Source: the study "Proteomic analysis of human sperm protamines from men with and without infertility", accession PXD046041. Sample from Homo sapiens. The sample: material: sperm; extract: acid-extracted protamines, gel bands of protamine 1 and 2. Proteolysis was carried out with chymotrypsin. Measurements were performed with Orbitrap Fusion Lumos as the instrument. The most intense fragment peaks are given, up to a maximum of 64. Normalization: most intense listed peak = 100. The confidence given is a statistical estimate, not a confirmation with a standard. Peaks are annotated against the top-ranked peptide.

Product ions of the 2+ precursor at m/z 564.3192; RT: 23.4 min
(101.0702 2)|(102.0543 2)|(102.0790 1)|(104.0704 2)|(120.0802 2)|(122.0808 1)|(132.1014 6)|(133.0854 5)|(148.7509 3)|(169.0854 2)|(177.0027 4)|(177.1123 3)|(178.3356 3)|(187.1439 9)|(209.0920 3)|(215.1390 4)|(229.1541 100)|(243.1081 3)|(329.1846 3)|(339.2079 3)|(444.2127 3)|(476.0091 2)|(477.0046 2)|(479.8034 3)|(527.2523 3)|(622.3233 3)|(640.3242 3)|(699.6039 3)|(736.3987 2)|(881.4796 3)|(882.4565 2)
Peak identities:
132.1014  y1
229.1541  y2
215.1390  b2
329.1846  b3
527.2523  b5-NH3
640.3242  b6-NH3
881.4796  b8-H2O
882.4565  b8-NH3
187.1439  a2
243.1081  internal NQ
101.0702  immonium Q
102.0543  immonium E
Sequences that fit:
- TINQSLLEPL	0.70